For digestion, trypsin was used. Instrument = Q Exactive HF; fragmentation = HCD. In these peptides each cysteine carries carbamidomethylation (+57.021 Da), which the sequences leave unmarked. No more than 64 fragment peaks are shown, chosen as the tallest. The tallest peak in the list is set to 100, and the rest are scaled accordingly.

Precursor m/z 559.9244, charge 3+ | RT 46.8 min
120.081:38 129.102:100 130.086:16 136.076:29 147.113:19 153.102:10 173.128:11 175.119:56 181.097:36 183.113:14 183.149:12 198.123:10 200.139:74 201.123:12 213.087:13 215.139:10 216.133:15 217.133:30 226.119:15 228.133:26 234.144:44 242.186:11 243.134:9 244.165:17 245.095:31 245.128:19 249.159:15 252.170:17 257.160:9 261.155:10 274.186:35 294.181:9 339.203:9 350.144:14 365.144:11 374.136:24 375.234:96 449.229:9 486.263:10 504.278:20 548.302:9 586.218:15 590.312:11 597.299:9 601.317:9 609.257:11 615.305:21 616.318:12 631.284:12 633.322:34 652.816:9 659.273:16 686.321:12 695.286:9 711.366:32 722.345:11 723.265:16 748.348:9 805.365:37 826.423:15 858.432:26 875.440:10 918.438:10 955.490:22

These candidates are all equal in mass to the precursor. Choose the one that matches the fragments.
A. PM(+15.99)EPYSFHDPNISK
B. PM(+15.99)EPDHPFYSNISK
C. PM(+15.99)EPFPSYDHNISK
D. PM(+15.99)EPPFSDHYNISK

B

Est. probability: 90%
Close rivals: P(+15.99)MEPDHPFYSNISK (5%)
Peaks accounted for (best match):
ion	m/z
y1-H2O	129.102
y2	234.144
immonium F	120.081
b2-CH4SO	181.097
y6	711.366
b2	245.095
immonium Y	136.076
y7	858.432
b3	374.136
y8	955.490
y1	147.113
b6-CH4SO	659.273
y1-NH3	130.086
b5	586.218
y2-H2O	216.133
internal PDH	350.144
internal YSN	365.144
internal PFYSNI	722.345
y11²⁺	652.816
y5	548.302